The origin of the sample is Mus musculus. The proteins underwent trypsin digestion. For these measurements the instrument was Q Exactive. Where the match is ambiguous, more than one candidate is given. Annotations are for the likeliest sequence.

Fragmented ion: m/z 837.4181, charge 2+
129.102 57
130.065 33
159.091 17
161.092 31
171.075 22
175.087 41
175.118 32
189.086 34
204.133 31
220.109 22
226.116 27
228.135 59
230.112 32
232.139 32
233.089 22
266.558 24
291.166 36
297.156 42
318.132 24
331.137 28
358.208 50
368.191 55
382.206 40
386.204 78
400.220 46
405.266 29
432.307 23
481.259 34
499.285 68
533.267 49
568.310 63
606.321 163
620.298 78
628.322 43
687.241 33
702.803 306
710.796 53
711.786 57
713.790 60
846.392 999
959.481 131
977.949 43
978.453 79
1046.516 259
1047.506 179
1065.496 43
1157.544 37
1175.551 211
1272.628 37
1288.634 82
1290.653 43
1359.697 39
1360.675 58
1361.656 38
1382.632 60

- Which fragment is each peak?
  175.118: y1+ +R
533.267: y5+
620.298: y6+ +S
846.392: y8+ +PE
959.481: y9+ +L
1046.516: y10+ +S
1175.551: y11+ +E
1288.634: y12+ +L
386.204: b5+
499.285: b6+ +L
1157.544: y11-H2O+
226.116: b3-H2O+
297.156: b4-H2O+
368.191: b5-H2O+
129.102: a2+
358.208: a5+
230.112: int. SAA

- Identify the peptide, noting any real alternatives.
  {"GVSAALESLPESPSSSR": 0.99}

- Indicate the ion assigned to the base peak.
  m/z 846.392 is y8+: the last 8 residues (PESPSSSR), charge 1+.

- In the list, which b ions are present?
  b5 and b6.

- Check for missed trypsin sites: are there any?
  No missed cleavages.

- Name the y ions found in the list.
  y1, y5, y6, y8, y9, y10, y11 and y12.